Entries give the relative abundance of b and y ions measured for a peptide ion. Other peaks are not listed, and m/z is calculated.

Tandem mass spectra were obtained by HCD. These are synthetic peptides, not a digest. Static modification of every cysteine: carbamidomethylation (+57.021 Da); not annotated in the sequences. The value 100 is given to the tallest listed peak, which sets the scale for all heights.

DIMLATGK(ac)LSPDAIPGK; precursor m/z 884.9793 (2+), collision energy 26
147.113: 4.0 "y(1)"
204.134: 4.0 "y(2)"
229.118: 8.0 "b(2)"
301.187: 100.0 "y(3)"
360.159: 17.0 "b(3)"
414.271: 6.0 "y(4)"
473.243: 10.0 "b(4)"
485.308: 2.0 "y(5)"
544.280: 8.0 "b(5)"
600.335: 2.0 "y(6)"
645.328: 6.0 "b(6)"
697.388: 13.0 "y(7)"
784.420: 19.0 "y(8)"
872.455: 11.0 "b(8)"
897.504: 14.0 "y(9)"
985.539: 9.0 "b(9)"
1067.609: 6.0 "y(10)"
1072.571: 9.0 "b(10)"
1124.631: 15.0 "y(11)"
1225.679: 21.0 "y(12)"
1296.716: 15.0 "y(13)"
1355.688: 4.0 "b(13)"
1409.800: 2.0 "y(14)"
1468.772: 6.0 "b(14)"

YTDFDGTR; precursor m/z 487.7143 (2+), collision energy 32
175.119: 8.0 "y(1)"
265.118: 12.0 "b(2)"
276.167: 1.0 "y(2)"
298.145: 1.0 "y(5)++"
333.188: 56.0 "y(3)"
380.145: 4.0 "b(3)"
448.215: 18.0 "y(4)"
595.283: 48.0 "y(5)"
710.310: 100.0 "y(6)"
811.358: 62.0 "y(7)"

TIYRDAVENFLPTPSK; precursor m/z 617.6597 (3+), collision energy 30
147.113: 11.0 "y(1)"
215.139: 12.0 "b(2)"
234.145: 4.0 "y(2)"
265.153: 10.0 "y(5)++"
331.198: 67.0 "y(3)"
360.687: 1.0 "b(6)++"
432.245: 8.0 "y(4)"
474.743: 5.0 "b(8)++"
529.298: 100.0 "y(5)"
531.764: 10.0 "b(9)++"
605.299: 17.0 "b(10)++"
642.382: 26.0 "y(6)"
649.330: 4.0 "b(5)"
720.367: 20.0 "b(6)"
737.388: 2.0 "y(13)++"
789.451: 10.0 "y(7)"
818.920: 38.0 "y(14)++"
875.462: 1.0 "y(15)++"
903.493: 10.0 "y(8)"
948.479: 24.0 "b(8)"
1032.536: 6.0 "y(9)"
1062.521: 35.0 "b(9)"
1209.590: 19.0 "b(10)"
1322.674: 3.0 "b(11)"

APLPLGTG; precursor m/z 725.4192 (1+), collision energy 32
169.097: 13.0 "b(2)"
177.087: 2.0 "y(2)"
234.108: 3.0 "y(3)"
282.181: 9.0 "b(3)"
347.193: 3.0 "y(4)"
379.234: 9.0 "b(4)"
444.245: 100.0 "y(5)"
492.318: 4.0 "b(5)"
549.340: 4.0 "b(6)"
557.329: 8.0 "y(6)"
650.387: 2.0 "b(7)"
654.382: 4.0 "y(7)"